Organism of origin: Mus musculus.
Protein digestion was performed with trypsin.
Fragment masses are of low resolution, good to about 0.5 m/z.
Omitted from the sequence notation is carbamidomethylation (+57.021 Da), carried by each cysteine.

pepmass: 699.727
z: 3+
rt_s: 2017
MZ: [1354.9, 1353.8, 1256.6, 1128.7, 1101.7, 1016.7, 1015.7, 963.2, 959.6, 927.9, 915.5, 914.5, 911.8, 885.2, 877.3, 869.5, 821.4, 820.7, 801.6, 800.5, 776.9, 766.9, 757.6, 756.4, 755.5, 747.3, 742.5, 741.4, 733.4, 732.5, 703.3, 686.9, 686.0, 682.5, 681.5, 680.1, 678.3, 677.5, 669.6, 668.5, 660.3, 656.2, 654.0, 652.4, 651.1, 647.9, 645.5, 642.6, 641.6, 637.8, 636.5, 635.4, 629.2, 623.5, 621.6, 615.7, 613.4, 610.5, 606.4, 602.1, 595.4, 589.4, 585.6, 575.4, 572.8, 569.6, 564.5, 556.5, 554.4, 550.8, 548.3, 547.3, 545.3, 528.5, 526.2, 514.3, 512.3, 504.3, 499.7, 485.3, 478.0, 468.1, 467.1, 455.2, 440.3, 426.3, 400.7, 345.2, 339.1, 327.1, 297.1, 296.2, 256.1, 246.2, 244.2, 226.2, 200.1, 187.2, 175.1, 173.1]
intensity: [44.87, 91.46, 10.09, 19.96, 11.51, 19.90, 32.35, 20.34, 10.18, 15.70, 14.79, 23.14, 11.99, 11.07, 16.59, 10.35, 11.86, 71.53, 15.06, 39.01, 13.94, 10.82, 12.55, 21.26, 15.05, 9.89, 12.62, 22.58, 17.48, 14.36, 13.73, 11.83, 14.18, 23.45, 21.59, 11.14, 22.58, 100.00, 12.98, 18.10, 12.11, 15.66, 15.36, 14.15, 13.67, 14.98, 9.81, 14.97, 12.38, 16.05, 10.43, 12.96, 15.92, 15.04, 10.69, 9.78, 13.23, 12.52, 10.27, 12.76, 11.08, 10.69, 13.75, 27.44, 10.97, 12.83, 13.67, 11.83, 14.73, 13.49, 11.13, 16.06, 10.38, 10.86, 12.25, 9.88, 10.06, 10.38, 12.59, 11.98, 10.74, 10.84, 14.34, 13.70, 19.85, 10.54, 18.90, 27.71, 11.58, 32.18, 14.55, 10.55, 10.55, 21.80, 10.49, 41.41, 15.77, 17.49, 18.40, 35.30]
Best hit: ATATISAKPQITNPKAEVTR
Certainty: 99%
Also possible: -
Explained intensity: 47% | Backbone bonds with an ion: 17 of 19 | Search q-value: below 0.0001 | Neutral mass: 2096.159 Da
Labelled peaks: 677.5 y12²⁺, 1353.8 y12, 820.7 y15²⁺, 1354.9 y12+i, 226.2 b3-H2O, 800.5 y7, 173.1 b2, 1015.7 y9, 327.1 b4-H2O, 345.2 b4, 575.4 y5, 914.5 y8, 741.4 y13²⁺, 963.2 y18²⁺, 1128.7 y10, 1016.7 y9+i, 440.3 b5-H2O, 175.1 y1, 877.3 y16²⁺, 629.2 y11²⁺, 801.6 y7+i, 915.5 y8+i, 776.9 y14²⁺, 703.3 y6, 911.8 b18²⁺, 485.3 b10²⁺, 244.2 b3, 504.3 y4, 545.3 b6, 1256.6 y11